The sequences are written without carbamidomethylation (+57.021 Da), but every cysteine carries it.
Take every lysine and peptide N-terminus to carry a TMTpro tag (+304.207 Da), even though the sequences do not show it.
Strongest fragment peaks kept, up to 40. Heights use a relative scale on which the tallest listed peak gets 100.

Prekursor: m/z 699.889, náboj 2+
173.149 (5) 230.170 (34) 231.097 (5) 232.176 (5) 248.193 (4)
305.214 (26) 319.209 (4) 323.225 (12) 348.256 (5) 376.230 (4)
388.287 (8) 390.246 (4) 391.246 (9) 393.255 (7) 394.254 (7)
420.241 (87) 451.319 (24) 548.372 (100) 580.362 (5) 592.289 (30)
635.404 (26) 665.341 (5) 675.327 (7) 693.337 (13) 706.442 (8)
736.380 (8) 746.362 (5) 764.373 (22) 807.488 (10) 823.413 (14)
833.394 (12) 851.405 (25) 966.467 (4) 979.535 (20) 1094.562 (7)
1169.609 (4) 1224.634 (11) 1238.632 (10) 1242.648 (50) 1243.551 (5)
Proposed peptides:
1. N[+0.9840]GDTASPK - 99%
PTMs: deamidation on N1 | Theoretical neutral mass: 1397.7648 Da | Backbone bonds with an ion: 6 of 7 | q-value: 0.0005 | Protein match: Protein disulfide-isomerase (P4hb, P09103) | Residues: 109-116 | Precursor neutral mass: 1397.763 Da
Fragment annotation:
ion	m/z
y1 +K	451.32
y2 +P	548.37
y3 +S	635.40
y4 +A	706.44
y5 +T	807.49
y7 +GD	979.54
b1 +N[+0.9840]	420.24
b3 +GD	592.29
b4 +T	693.34
b5 +A	764.37
b6 +S	851.41
b4-H2O	675.33
b5-H2O	746.36
b6-H2O	833.39
a4	665.34
a5	736.38
a6	823.41
cleaved tag	305.21

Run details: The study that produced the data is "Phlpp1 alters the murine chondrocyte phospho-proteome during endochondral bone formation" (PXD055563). The sample analysed here came from Mus musculus. Experimental condition: material: chondrocytes; extract: total protein (unenriched); fraction: 07. The digesting enzyme was trypsin. Note that the instrument was Orbitrap Fusion Lumos.